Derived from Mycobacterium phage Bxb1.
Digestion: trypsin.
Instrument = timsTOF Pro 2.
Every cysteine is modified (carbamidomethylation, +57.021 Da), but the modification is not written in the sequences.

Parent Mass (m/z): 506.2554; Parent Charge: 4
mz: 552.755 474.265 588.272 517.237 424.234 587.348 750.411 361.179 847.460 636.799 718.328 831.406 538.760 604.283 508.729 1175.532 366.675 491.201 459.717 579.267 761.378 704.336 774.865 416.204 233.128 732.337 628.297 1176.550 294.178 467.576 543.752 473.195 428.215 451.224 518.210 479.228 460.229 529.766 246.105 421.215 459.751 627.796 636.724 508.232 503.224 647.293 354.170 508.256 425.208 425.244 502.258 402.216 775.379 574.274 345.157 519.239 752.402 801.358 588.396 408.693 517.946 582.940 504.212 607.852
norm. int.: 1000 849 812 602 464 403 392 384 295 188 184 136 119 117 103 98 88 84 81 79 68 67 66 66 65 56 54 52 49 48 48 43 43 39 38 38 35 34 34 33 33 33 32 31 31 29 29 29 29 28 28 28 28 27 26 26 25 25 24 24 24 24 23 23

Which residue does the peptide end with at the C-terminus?
R, that is, arginine.

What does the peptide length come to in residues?
18 residues.

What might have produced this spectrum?
HSHEIQVSDAAPYIIGER
Est. probability: 99%

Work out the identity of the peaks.
  246.105 b4^2+
  294.178 y5^2+
  345.157 b9^3+
  361.179 y3
  366.675 b6^2+
  416.204 b7^2+
  424.234 y7^2+
  459.717 b8^2+
  459.751 y8^2+
  473.195 b4-H2O
  474.265 y4
  479.228 b13^3+
  491.201 b4
  508.232 b9-H2O^2+
  508.729 b9-NH3^2+
  517.237 b9^2+
  543.752 b10-H2O^2+
  552.755 b10^2+
  579.267 b11-H2O^2+
  587.348 y5
  588.272 b11^2+
  604.283 b5
  627.796 b12-H2O^2+
  628.297 b12-NH3^2+
  636.799 b12^2+
  718.328 b13^2+
  732.337 b6
  750.411 y6
  774.865 b14^2+
  831.406 b7
  847.460 y7
  1175.532 b11